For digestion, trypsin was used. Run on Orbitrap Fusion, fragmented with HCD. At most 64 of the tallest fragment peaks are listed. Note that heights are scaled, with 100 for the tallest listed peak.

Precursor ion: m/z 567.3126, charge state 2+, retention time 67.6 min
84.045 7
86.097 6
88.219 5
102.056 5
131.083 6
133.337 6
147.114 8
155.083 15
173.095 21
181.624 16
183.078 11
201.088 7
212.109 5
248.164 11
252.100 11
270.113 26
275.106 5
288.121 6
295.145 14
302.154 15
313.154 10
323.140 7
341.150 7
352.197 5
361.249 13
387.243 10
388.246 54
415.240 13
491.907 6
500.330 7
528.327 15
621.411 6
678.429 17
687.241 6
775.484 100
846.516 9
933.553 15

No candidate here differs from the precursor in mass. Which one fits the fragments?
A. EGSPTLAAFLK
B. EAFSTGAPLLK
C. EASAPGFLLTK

Select C (EASAPGFLLTK).

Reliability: 0.99
Interpreted peaks: 775.484 is y7+, 388.246 is y7++, 270.113 is b3-H2O+, 173.095 is a2+, 678.429 is y6+, 933.553 is y9+, 155.083 is int PG, 302.154 is int PGF, 528.327 is int PGFLL, 415.240 is y8-NH3++, 361.249 is y3+, 183.078 is b2-H2O+, 248.164 is y2+, 313.154 is int SAPG, 846.516 is y8+, 147.114 is y1+, 341.150 is b4-H2O+, 201.088 is b2+, 84.045 is E-H2O immonium, 621.411 is y5+, 288.121 is b3+, 86.097 is L/I immonium, 102.056 is a1+